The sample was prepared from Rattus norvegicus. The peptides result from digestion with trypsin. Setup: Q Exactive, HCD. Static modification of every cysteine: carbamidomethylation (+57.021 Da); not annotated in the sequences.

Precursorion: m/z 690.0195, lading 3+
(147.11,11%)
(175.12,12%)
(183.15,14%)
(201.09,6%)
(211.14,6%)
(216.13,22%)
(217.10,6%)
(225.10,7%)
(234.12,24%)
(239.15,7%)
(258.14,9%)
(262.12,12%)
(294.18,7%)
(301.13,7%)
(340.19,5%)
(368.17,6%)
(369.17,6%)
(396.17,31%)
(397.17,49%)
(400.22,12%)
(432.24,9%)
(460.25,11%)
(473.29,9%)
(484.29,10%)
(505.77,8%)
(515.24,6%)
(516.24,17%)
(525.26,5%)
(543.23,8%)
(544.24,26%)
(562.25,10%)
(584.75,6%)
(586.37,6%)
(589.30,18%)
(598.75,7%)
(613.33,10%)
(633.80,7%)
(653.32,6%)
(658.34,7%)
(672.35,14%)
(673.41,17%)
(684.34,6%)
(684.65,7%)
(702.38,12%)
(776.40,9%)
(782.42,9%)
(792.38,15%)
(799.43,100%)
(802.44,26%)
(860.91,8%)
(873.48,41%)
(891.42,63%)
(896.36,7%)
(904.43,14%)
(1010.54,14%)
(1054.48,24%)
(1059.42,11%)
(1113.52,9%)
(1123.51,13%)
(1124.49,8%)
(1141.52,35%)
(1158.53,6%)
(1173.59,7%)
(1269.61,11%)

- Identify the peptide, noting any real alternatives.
  VRIDEYDYSKPIEGQQK (confidence 99%)

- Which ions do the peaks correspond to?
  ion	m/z
y_1	147.11
internal PI-28	183.15
internal PI	211.14
internal SK	216.13
b_2-17	239.15
y_2-17	258.14
internal PIE	340.19
y_7(2+)	400.22
y_4	460.25
b_4	484.29
internal PIEGQ	525.26
y_5	589.30
b_5	613.33
internal PIEGQQ	653.32
precursor-17(3+)	684.34
y_6	702.38
b_6	776.40
y_7	799.43
b_7	891.42
b_8	1054.48
a_9	1113.52
b_9-18	1123.51
b_9-17	1124.49
b_9	1141.52
b_10	1269.61

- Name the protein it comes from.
  Succinate dehydrogenase [ubiquinone] flavoprotein subunit, mitochondrial (Sdha, Q920L2), residues 591 to 607.

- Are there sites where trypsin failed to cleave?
  No cut occurred after R2, so the count is 1.